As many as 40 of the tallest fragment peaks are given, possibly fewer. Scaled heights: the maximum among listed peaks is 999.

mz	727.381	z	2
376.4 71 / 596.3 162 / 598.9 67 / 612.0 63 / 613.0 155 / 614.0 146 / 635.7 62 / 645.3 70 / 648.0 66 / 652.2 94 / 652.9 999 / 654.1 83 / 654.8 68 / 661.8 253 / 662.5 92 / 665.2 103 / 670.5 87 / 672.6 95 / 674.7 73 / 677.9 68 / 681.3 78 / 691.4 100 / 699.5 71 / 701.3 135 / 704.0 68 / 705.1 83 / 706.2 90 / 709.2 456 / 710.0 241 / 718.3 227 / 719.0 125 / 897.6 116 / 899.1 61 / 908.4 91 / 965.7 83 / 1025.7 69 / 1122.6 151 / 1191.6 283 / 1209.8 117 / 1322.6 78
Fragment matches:
965.7  y10
376.4  b3 +IFD
1122.6  b11
1209.8  b12 +S
1191.6  b12-H2O
908.4  y9 or b9
718.3  p-H2O^2
Sequence: IFDLGGGTFDVSIL
Match probability: 0.90
Modifications: none
Chemical formula: C68H104N14O21
Monoisotopic mass: 1452.7500 Da
Cleavages seen: 4 of 13
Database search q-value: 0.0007

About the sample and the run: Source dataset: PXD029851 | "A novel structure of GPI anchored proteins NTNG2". The sample was sourced from Homo sapiens. Sample details: strain: Expi293F; material: purified protein from PI-PLC-released cell supernatant; genotype: transient expression of HA-NTNG2; extract: HA affinity purification, in-gel chymotrypsin digest. The protease used was chymotrypsin. Analysis was carried out on LTQ Orbitrap Velos. Fragment tolerance: 0.5 m/z.